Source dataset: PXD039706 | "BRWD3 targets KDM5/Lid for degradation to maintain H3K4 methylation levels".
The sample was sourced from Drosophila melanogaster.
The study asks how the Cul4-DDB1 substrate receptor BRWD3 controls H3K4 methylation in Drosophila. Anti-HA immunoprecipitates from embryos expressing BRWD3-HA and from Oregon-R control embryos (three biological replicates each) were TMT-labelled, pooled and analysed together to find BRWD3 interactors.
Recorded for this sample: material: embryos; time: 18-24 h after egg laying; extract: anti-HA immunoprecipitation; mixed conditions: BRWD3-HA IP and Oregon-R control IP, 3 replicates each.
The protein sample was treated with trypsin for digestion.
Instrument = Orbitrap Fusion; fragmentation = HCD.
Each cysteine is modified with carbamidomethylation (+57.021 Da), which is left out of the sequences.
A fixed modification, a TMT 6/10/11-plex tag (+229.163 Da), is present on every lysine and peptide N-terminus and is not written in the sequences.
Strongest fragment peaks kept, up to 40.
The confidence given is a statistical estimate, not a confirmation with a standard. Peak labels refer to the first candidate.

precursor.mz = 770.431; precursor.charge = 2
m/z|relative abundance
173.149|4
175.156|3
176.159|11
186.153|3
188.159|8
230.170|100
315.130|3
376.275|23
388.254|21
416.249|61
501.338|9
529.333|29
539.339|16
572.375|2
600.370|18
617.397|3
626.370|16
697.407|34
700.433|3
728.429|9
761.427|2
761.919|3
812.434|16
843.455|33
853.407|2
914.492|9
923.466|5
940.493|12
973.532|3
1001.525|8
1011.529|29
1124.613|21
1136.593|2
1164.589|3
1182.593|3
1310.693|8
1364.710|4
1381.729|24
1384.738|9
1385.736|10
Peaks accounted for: y1 376.275, y2 539.339, y3 626.370, y4 697.407, y5 812.434, y6 940.493, y7 1011.529, y8 1124.613, b1 416.249, b2 529.333, b3 600.370, b4 728.429, b5 843.455, b6 914.492, b7 1001.525, b8 1164.589, y6-17 923.466, a1 388.254, a2 501.338, a3 572.375, a4 700.433, a7 973.532, a8 1136.593, p-18^2+ 761.427, p-17^2+ 761.919, internal-AQD 315.130, whole tag 230.170
Peptide call: WIAQDASYK
Certainty: very strong
Other possibilities: none in contention
Theoretical neutral mass: 1538.8499 Da
Intensity explained: 84%
Bonds covered: 8 of 8
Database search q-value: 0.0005
From protein: Large ribosomal subunit protein eL15 (RpL15, O17445)
Residues: 120-128
Order not shown by the fragments: none